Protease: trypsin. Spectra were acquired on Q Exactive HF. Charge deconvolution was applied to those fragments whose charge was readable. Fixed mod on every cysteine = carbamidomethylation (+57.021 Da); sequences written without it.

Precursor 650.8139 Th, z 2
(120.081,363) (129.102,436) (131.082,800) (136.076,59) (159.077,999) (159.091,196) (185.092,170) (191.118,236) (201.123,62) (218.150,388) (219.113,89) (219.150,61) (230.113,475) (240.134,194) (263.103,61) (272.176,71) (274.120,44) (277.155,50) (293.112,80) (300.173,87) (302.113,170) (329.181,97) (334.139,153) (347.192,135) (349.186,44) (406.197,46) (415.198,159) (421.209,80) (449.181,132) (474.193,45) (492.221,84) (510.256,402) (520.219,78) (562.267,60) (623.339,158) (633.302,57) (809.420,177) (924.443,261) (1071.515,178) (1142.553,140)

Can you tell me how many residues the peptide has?
It has 11 residues.

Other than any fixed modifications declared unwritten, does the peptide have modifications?
Modifications to report: none.

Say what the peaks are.
y2+ 218.150
y3+ 347.192
y4+ 510.256
y5+ 623.339
y6+ 809.420
y7+ 924.443
y8+ 1071.515
y9+ 1142.553
b2+ 159.077
b3+ 230.113
y2-NH3+ 201.123
y3-H2O+ 329.181
b5-H2O+ 474.193
a2+ 131.082
int(AF-CO) 191.118
int(AF) 219.113
int(FD) 263.103
int(WI-CO) 272.176
int(DW-CO) 274.120
int(IY) 277.155
int(YE) 293.112
int(WI) 300.173
int(DW) 302.113
int(AFD) 334.139
int(IYE) 406.197
int(DWI) 415.198
int(YEK) 421.209
int(FDW) 449.181
int(AFDW) 520.219
int(FDWI) 562.267
imm. F 120.081
imm. Y 136.076
imm. W 159.091

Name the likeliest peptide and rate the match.
SAAFDWIYEKA
P(correct): 0.99